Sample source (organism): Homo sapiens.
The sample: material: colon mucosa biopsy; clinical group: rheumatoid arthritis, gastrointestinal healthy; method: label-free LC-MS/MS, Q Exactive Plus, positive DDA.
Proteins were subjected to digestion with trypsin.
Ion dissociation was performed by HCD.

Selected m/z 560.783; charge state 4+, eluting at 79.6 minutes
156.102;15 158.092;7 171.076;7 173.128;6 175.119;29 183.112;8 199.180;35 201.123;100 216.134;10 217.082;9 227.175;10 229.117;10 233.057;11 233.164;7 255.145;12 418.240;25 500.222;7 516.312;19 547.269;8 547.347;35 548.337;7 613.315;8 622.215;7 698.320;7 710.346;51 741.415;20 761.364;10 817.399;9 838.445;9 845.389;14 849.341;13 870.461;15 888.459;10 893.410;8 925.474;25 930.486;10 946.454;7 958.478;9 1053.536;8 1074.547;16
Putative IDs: {"DINDNRPTFLQSKYEGSVR via the M+1 peak": "85%"}
Chemical formula: C96H151N29O33 | Explained intensity: 44% | Bonds covered: 7 of 18 | Observed mass: 2239.103 Da (M+1 peak)
Explained peaks:
158.092 → y1-NH3
175.119 → y1
201.123 → a2
216.134 → int. SK
229.117 → b2
418.240 → y4
500.222 → int. NDNR
710.346 → y6
838.445 → y7
925.474 → y8
1053.536 → y9